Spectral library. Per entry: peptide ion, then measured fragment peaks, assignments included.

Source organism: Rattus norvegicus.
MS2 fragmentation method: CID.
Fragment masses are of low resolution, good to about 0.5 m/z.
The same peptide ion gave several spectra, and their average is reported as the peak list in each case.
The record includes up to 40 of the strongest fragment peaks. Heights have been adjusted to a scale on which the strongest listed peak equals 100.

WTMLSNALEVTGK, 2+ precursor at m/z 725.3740
  <288.10, 11> "b2"
  <305.20, 25> "y3"
  <401.10, 21> "b3-H2O"
  <404.30, 23> "y4"
  <419.10, 7> "b3"
  <504.30, 7> "a4"
  <532.20, 16> "b4"
  <533.30, 32> "y5"
  <573.20, 8>
  <582.00, 9> "y11²⁺"
  <601.40, 8> "b5-H2O"
  <602.30, 7>
  <646.40, 27> "y6"
  <647.50, 7> "y6+i"
  <698.20, 8>
  <699.30, 7>
  <707.80, 54>
  <709.10, 20>
  <716.70, 11> "precursor-H2O²⁺"
  <717.20, 12>
  <787.30, 15> "b7-NH3"
  <831.50, 42> "y8"
  <832.50, 12> "y8+i"
  <900.40, 14> "b8-NH3"
  <901.50, 8>
  <917.40, 9> "b8"
  <918.50, 100> "y9"
  <919.50, 36> "y9+i"
  <1028.40, 7> "b9-H2O"
  <1029.50, 12> "b9-NH3"
  <1031.60, 48> "y10"
  <1032.60, 20> "y10+i"
  <1046.50, 9> "b9"
  <1127.60, 10> "b10-H2O"
  <1128.50, 15> "b10-NH3"
  <1145.50, 16> "b10"
  <1146.50, 8> "b10+i"
  <1162.60, 69> "y11"
  <1163.60, 38> "y11+i"
  <1246.50, 8>
Probability correct: 0.99

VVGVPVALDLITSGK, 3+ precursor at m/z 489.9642
  <199.10, 15> "b2"
  <291.20, 68> "y3"
  <355.20, 35> "b4"
  <368.20, 25> "b8²⁺"
  <392.20, 98> "y4"
  <423.90, 40> "y8²⁺"
  <459.40, 24> "y9²⁺"
  <469.10, 13>
  <472.20, 19>
  <477.10, 69>
  <478.10, 68>
  <480.10, 42>
  <481.40, 13>
  <505.30, 100> "y5"
  <506.30, 15> "y5+i"
  <529.90, 14> "b11-H2O²⁺"
  <538.70, 60> "b11²⁺"
  <539.40, 18>
  <551.20, 23> "b6"
  <557.50, 51> "y11²⁺"
  <589.50, 93> "b12²⁺"
  <618.40, 31> "y6"
  <622.20, 80>
  <623.70, 44>
  <624.50, 12>
  <626.50, 14> "y13-H2O²⁺"
  <633.00, 33> "b13²⁺"
  <635.20, 87> "y13²⁺"
  <635.90, 33>
  <650.50, 20>
  <676.50, 13>
  <681.40, 16>
  <722.40, 12>
  <733.40, 64> "y7"
  <734.30, 15> "y7+i"
  <846.40, 17> "y8"
  <850.40, 52> "b9"
  <851.40, 19> "b9+i"
  <963.40, 28>
  <964.40, 12>
Probability correct: 0.99

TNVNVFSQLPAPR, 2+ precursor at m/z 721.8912
  <272.20, 11> "y2"
  <440.30, 100> "y4"
  <441.40, 10> "y4+i"
  <511.30, 14> "b5-NH3"
  <528.30, 30> "b5"
  <553.50, 34> "y5"
  <640.30, 8>
  <657.40, 10> "b6-H2O"
  <658.40, 12> "b6-NH3"
  <675.30, 20> "b6"
  <676.40, 10> "b6+i"
  <681.60, 14>
  <682.50, 8>
  <687.40, 8>
  <688.20, 8>
  <690.10, 15>
  <692.10, 8>
  <692.60, 10>
  <700.60, 9>
  <703.60, 30>
  <704.40, 38>
  <705.30, 18>
  <709.50, 20>
  <710.30, 9>
  <712.70, 36> "precursor-H2O²⁺"
  <713.70, 42>
  <768.50, 30> "y7"
  <836.80, 34>
  <845.50, 8>
  <890.40, 17> "b8"
  <915.50, 73> "y8"
  <916.60, 22> "y8+i"
  <985.40, 11>
  <986.50, 29> "b9-NH3"
  <987.50, 12> "b9-NH3+i"
  <1003.50, 55> "b9"
  <1004.50, 14> "b9+i"
  <1014.70, 10> "y9"
  <1128.70, 18> "y10"
  <1171.60, 18> "b11"
Probability correct: 0.99